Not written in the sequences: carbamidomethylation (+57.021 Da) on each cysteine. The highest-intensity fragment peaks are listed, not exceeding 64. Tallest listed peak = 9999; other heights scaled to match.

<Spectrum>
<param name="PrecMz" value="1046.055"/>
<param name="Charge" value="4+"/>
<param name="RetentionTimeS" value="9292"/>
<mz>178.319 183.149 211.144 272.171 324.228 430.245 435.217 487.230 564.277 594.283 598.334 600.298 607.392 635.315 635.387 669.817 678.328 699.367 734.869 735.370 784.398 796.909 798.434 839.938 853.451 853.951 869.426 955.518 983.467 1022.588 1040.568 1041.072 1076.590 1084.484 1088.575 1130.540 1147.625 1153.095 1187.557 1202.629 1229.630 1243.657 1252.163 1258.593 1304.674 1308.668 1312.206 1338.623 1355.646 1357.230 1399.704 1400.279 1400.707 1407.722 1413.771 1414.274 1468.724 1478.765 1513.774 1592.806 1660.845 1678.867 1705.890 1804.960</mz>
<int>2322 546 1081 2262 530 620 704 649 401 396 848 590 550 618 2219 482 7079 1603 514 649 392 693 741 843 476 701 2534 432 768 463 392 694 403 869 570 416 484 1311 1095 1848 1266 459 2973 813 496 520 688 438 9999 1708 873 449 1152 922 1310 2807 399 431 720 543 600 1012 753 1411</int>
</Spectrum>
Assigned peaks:
  1355.65 y12
  678.33 y12^2+
  1252.16 b23^2+
  1414.27 b26^2+ M+1
  869.43 y7
  272.17 y2
  635.39 b6
  1202.63 b22^2+
  1357.23 b25^2+
  1804.96 b16
  1153.10 b21^2+
  1413.77 b26^2+
  1187.56 y10
  211.14 internal PL
  1678.87 y15
  1407.72 b12
  839.94 y15^2+
  1258.59 y11
  983.47 y8
  1705.89 b15
  435.22 y7^2+
  853.95 b15^2+ M+1
  796.91 b14^2+
  735.37 y13^2+ M+1
  487.23 internal PAGFN
  635.32 y5
  1660.85 y15-H2O
  1088.58 b20^2+
  607.39 a6
  183.15 internal PL-CO
  1592.81 b14
  324.23 internal PLI
  1308.67 b11
  734.87 y13^2+
  669.82 y12-NH3^2+
  853.45 b15^2+
  1243.66 b23-NH3^2+
  1338.62 y12-NH3
  1478.77 b13
  1130.54 y9
  564.28 y4
  1468.72 y13
  594.28 y10^2+
Rank 1: IGITLHPYYSYVANIVGDKAEVVPLIPAGFNPHAYEPR (99%)
PTMs: none
Formula: C197H294N48O53
Calculated monoisotopic mass: 4180.1786 Da
Backbone bonds with an ion: 21 of 37
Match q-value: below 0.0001
Measured neutral mass: 4180.191 Da

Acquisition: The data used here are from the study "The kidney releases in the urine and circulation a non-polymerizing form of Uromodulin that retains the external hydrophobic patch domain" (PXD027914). Recorded for this sample: organism: Homo sapiens; method: Orbitrap Fusion Lumos, trypsin digest, EThcD. The digesting enzyme was trypsin. Fragmentation: HCD.